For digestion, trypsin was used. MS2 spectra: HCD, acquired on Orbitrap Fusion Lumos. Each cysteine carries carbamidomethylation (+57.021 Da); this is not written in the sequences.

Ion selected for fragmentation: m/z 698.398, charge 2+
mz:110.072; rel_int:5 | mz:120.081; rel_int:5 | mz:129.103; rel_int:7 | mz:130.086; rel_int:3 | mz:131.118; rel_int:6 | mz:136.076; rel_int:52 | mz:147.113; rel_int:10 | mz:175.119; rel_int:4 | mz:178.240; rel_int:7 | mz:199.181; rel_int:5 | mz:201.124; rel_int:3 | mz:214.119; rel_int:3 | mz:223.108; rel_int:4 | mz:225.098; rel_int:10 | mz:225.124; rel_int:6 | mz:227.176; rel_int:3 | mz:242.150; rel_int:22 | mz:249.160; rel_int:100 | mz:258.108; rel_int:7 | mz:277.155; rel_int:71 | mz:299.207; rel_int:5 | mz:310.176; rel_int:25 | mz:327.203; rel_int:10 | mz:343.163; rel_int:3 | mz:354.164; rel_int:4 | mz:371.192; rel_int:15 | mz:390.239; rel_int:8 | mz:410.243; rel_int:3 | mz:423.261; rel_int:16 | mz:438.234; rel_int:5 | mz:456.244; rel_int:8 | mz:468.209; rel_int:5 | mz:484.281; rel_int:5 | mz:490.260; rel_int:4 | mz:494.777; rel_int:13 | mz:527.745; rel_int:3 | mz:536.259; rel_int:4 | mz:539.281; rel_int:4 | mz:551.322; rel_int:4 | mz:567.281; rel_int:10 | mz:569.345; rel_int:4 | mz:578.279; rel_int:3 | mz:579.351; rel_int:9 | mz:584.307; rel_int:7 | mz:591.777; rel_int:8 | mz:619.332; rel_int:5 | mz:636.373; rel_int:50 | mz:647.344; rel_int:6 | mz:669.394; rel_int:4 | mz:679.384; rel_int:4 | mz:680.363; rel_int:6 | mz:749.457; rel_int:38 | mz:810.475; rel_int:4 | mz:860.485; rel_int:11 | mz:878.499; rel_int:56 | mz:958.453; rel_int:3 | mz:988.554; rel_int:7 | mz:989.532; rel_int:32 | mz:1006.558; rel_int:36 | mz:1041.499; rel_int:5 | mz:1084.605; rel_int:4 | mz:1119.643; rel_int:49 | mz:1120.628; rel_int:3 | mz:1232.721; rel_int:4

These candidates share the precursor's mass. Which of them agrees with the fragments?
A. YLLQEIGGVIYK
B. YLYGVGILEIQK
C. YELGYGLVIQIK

Select A (YLLQEIGGVIYK). The counts of b and y ions that match are 13 for A, 4 for B and 2 for C.

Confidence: 0.99
Identified fragments: 129.10 [y(1)-18]; 130.09 [y(1)-17]; 136.08 [immonium Y]; 147.11 [y(1)]; 199.18 [int. LL-28]; 214.12 [int. GGV]; 227.18 [int. LL]; 242.15 [int. LQ]; 249.16 [a(2)]; 258.11 [int. QE]; 277.16 [b(2)]; 310.18 [y(2)]; 327.20 [int. IGGV]; 371.19 [int. LQE]; 390.24 [b(3)]; 423.26 [y(3)]; 484.28 [int. LLQE]; 494.78 [y(9)-18^2+]; 551.32 [y(10)-18^2+]; 579.35 [y(5)]; 636.37 [y(6)]; 647.34 [b(5)]; 749.46 [y(7)]; 860.49 [y(8)-18]; 878.50 [y(8)]; 988.55 [y(9)-18]; 989.53 [y(9)-17]; 1006.56 [y(9)]; 1119.64 [y(10)]; 1232.72 [y(11)]